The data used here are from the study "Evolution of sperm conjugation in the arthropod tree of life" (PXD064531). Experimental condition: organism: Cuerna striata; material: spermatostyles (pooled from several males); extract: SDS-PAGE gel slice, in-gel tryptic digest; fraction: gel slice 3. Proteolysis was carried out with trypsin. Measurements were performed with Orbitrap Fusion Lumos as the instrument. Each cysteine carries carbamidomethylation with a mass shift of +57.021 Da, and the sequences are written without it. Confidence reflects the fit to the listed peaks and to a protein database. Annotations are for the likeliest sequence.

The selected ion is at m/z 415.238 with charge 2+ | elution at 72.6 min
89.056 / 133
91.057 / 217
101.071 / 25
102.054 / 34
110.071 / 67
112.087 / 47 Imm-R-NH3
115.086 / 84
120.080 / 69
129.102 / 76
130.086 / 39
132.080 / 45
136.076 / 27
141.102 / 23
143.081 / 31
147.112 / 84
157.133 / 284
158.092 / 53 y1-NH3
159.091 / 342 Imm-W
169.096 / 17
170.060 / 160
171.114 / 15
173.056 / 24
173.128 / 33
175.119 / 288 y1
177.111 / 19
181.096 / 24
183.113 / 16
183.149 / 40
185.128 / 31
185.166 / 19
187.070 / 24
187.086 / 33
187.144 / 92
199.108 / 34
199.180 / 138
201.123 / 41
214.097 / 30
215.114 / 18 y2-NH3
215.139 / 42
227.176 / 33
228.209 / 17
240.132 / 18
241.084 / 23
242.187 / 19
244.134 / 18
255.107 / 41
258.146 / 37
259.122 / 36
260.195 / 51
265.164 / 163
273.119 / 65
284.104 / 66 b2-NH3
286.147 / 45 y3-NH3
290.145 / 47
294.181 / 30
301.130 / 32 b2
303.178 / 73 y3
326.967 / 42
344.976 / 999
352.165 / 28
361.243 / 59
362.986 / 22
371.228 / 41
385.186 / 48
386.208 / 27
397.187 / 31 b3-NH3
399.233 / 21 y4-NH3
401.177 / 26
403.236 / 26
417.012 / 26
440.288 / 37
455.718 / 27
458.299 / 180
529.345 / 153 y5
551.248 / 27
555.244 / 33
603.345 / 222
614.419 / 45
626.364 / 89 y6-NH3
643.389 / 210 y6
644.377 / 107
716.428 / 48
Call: WNLLAGR (prob. 90%)
Calculated monoisotopic mass: 828.4606 Da | Matched intensity: 24% | Bond coverage: 4 of 6 | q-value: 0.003 | Protein: CASC1 C-terminal domain-containing protein (g.5123, A0A1B6FPG4) | Location: 622-628 | Order not shown by the fragments: A5-G6